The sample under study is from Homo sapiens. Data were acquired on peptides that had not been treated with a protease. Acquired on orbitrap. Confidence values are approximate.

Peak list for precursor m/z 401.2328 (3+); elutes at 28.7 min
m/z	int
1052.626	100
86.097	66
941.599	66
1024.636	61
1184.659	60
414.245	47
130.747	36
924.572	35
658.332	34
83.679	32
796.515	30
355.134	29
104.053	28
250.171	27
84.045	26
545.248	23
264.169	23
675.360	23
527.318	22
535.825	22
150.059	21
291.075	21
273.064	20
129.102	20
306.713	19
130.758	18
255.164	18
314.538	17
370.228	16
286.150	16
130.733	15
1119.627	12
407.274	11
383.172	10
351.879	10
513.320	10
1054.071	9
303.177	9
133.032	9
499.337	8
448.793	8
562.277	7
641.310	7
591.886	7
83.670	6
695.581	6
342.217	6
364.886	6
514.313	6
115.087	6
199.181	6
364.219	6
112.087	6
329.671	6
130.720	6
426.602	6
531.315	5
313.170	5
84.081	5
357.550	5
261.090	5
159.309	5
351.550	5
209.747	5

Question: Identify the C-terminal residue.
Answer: Methionine, written M.

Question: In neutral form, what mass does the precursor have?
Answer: The m/z less the proton mass (1.00728), all multiplied by 3, is 1200.677 Da.

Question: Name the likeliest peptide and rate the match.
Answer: REKLIRQQM [0.99]

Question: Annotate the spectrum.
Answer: 84.045 imm(E-H2O), 84.081 imm(K-NH3), 86.097 imm(L/I), 104.053 imm(M), 112.087 imm(R-NH3), 150.059 y1, 255.164 b4-H2O^2, 261.090 y2-NH3, 264.169 b4^2, 286.150 b2, 329.671 y5-NH3^2, 414.245 b3, 545.248 y4-NH3, 562.277 y4, 658.332 y5-NH3, 675.360 y5, 796.515 b6, 924.572 b7, 1024.636 a8, 1052.626 b8